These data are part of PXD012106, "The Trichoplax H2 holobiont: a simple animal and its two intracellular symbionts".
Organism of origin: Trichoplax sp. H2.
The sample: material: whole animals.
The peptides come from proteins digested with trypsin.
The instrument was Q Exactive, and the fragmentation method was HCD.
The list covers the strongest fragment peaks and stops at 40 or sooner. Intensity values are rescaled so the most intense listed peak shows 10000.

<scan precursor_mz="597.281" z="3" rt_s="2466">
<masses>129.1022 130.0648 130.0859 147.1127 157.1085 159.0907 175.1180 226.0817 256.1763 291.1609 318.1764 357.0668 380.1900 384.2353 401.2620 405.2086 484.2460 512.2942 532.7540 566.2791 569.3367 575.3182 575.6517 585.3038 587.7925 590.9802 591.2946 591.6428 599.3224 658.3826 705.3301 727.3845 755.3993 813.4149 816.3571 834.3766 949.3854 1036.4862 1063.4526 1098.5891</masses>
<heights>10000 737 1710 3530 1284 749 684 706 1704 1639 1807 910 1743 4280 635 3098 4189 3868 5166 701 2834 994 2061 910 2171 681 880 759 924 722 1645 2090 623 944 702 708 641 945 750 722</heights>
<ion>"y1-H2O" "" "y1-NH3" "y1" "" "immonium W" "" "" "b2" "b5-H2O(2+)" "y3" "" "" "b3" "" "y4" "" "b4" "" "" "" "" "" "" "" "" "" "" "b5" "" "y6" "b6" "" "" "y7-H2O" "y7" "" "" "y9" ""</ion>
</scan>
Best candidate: RVQQSQNDENWSGNK (99%)
PTMs: none
Formula: C72H112N26O28
Theoretical neutral mass: 1788.8139 Da
Bond coverage: 10 of 14
Protein: Eukaryotic translation initiation factor 3 subunit C (TRIADDRAFT_57236, B3RYW2)
Residues: 858-872
Order not shown by the fragments: R1-V2, N7-D8, N10-W11, G13-N14